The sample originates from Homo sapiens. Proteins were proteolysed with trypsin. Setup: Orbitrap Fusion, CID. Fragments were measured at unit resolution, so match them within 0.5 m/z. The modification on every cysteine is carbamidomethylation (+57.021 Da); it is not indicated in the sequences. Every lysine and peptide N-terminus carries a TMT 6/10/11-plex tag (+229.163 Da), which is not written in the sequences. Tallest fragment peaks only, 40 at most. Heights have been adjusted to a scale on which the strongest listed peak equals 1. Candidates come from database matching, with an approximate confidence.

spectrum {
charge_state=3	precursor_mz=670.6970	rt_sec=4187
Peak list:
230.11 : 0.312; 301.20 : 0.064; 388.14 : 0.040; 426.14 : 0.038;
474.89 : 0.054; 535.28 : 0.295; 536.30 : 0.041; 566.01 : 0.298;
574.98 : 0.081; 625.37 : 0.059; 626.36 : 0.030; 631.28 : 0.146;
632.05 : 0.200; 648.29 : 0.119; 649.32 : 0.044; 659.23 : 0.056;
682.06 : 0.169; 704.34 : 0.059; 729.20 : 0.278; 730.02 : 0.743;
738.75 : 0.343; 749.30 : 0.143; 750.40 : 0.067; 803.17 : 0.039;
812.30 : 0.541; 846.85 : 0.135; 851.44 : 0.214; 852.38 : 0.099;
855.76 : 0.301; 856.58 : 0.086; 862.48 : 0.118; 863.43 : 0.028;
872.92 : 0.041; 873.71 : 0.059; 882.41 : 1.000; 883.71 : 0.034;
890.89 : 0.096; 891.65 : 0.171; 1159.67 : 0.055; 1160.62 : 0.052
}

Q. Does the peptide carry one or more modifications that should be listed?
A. No modifications to list.

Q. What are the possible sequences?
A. SQTTGFPSLITIFSAPN [very high, 99%]

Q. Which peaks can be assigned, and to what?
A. 230.11 (y2), 301.20 (y3), 388.14 (y4), 474.89 (b7 2+), 535.28 (y5), 536.30 (y5 iso1), 566.01 (b9-H2O 2+), 574.98 (b9 2+), 631.28 (y6-NH3 or b10 2+), 648.29 (y6), 649.32 (y6 iso1), 682.06 (b11 2+), 704.34 (b5), 738.75 (b12 2+), 749.30 (y7), 750.40 (y7 iso1), 803.17 (b13-H2O 2+), 812.30 (b13 2+), 851.44 (b6), 852.38 (b6 iso1), 855.76 (b14 2+), 862.48 (y8), 863.43 (y8 iso1), 890.89 (b15 2+), 1159.67 (y11)

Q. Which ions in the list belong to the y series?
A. y2, y3, y4, y5, y6, y7, y8 and y11.

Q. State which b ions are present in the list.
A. b5, b6, b7, b9, b11, b12, b13, b14 and b15.

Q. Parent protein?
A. Protein phosphatase 3 catalytic subunit alpha (PPP3CA, Q08209), residues 294 to 310 (not unique: other genes encoding it, 1).

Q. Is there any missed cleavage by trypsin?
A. Count: 0.